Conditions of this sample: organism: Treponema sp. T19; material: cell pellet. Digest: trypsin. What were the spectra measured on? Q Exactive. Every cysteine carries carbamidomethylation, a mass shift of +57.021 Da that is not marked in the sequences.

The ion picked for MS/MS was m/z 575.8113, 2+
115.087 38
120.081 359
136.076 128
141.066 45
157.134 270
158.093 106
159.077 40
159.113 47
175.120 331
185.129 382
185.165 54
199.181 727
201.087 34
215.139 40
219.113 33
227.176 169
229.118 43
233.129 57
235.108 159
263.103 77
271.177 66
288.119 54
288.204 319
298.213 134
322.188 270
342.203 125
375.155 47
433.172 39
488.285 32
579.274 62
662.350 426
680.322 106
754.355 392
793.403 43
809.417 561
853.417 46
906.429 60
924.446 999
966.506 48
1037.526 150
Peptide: LLDFSSAEIR
Match confidence: 99%
Alternatives: nothing close
Mods: none
Precursor error: +4.4 ppm
Cleavages seen: 7 of 9
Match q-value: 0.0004
Neutral mass: 1149.608 Da
Matched peaks:
115.087 38 ?
120.081 359 imm F
136.076 128 ?
141.066 45 int SA-H2O
157.134 270 ?
158.093 106 y1-NH3
159.077 40 int SA
159.113 47 ?
175.120 331 y1
185.129 382 ?
185.165 54 ?
199.181 727 a2
201.087 34 int AE
215.139 40 ?
219.113 33 ?
227.176 169 b2
229.118 43 int LD
233.129 57 ?
235.108 159 int FS
263.103 77 int DF
271.177 66 y2-NH3
288.119 54 int SAE
288.204 319 y2
298.213 134 ?
322.188 270 ?
342.203 125 b3
375.155 47 int SSAE
433.172 39 ?
488.285 32 y4
579.274 62 ?
662.350 426 y6
680.322 106 ?
754.355 392 ?
793.403 43 ?
809.417 561 y7
853.417 46 ?
906.429 60 y8-H2O
924.446 999 y8
966.506 48 ?
1037.526 150 y9